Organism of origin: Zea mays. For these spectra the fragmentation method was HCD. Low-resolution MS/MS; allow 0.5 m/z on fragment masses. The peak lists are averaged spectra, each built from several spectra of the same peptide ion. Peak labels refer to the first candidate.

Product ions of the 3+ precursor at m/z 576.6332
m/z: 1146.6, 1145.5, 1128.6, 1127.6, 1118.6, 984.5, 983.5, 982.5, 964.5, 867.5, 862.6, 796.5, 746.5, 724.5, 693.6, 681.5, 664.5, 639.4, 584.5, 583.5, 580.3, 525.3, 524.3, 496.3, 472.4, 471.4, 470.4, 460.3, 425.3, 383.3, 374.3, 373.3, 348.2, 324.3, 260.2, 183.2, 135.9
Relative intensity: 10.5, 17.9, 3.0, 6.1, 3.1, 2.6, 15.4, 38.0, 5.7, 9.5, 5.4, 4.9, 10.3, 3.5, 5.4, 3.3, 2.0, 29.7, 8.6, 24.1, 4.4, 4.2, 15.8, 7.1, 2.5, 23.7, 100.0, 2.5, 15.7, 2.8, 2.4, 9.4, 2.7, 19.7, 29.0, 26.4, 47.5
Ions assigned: 373.3 y3; 470.4 y4; 583.5 y5; 746.5 y6; 425.3 b4; 524.3 b5; 639.4 b6; 867.5 b8; 982.5 b9; 1145.5 b10; 964.5 b9-H2O; 1127.6 b10-H2O; 496.3 a5; 260.2 y2 or a3; 135.9 imm Y; 374.3 y3 isotope; 471.4 y4 isotope; 525.3 b5 isotope; 584.5 y5 isotope; 983.5 b9 isotope; 1128.6 b10-H2O isotope; 1146.6 b10 isotope
Interpretation: ASEHVDLDDYIPLLK
ID confidence: confident
Lower-ranked matches: nothing close
Modified residues: none
Elemental formula: C78H122N18O26
Calculated mass: 1726.8778 Da